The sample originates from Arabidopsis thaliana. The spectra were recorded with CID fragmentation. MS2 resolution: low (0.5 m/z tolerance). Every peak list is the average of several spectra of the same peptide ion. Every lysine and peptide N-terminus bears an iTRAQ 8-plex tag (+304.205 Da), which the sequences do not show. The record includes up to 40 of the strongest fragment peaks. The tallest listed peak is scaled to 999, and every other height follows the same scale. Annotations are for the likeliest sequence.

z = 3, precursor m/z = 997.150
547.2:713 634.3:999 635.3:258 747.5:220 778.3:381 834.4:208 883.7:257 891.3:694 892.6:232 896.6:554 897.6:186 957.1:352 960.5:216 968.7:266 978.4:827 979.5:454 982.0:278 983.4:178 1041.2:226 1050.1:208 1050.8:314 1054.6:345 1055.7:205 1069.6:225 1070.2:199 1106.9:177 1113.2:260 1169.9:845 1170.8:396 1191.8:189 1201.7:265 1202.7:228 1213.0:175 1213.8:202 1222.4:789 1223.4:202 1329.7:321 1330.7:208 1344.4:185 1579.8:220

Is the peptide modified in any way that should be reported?
No modifications to list.

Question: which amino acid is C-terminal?
R, arginine.

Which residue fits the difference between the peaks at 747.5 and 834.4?
Peak-to-peak difference 86.9; matches serine (S), residue mass 87.0.

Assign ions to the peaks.
y4 547.2, y5 634.3, y5 isotope 635.3, y6 747.5, y7 834.4, b13^2+ 883.7, y8 891.3, b5 896.6, b5 isotope 897.6, b14^2+ 957.1, y9-H2O 960.5, y17^2+ 968.7, y9 978.4, y9 isotope 979.5, b6 983.4, b16-H2O^2+ 1041.2, b16^2+ 1050.1, b7 1054.6, b7 isotope 1055.7, b17-H2O^2+ 1069.6, b18-H2O^2+ 1113.2, b8 1201.7, b8 isotope 1202.7, b20-H2O^2+ 1213.0, b20^2+ 1222.4, b9 1329.7, b9 isotope 1330.7, b22^2+ 1344.4, b11 1579.8

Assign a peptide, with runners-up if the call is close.
TYDIVSAFQSYGEFVSGSISDEQR
Match probability: 99%

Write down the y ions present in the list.
y4, y5, y6, y7, y8, y9 and y17.